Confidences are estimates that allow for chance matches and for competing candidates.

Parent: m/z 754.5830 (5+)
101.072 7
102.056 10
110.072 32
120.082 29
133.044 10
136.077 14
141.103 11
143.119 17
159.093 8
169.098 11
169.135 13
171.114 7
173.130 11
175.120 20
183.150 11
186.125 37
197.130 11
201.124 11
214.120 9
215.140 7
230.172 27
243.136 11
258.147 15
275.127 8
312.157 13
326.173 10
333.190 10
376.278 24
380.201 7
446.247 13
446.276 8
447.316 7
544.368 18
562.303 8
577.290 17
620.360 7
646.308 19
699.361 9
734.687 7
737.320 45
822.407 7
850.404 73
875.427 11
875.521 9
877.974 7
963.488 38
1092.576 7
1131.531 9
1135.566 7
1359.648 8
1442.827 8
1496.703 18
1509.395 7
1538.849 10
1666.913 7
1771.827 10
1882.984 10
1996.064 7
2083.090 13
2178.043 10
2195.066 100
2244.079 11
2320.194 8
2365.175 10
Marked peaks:
  175.120 y1
  333.190 y3
  446.276 y4
  446.247 b2
  577.290 b3
  737.320 b4
  850.404 b5
  963.488 b6
  1882.984 b15-H2O
  822.407 a5
  258.147 SLG internal
  326.173 PVE internal
  562.303 PVEVH internal
  699.361 PVEVHH internal
  101.072 immonium Q
  102.056 immonium E
  110.072 immonium H
  133.044 immonium C(cam)
  230.172 tag ion
Proposed peptide: (tmt)-SEMC(cam)LILESLGIPVEVHHHEVAGQGQNEIGTR
Estimated probability: 0.90
Modifications: a TMT 6/10/11-plex tag on the N-terminus and carbamidomethylation on C4; Monoisotopic mass: 3767.8926 Da; Precursor mass error: -3.7 ppm; Intensity explained: 38%; Organism: Cupriavidus necator

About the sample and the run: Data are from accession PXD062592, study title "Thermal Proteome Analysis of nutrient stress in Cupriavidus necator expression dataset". Sample origin: Cupriavidus necator H16. Recorded for this sample: strain: H16; material: cells. The peptides result from digestion with trypsin. Instrument: Q Exactive. Processing: isotope clusters collapsed and converted to charge 1; other peaks left as measured.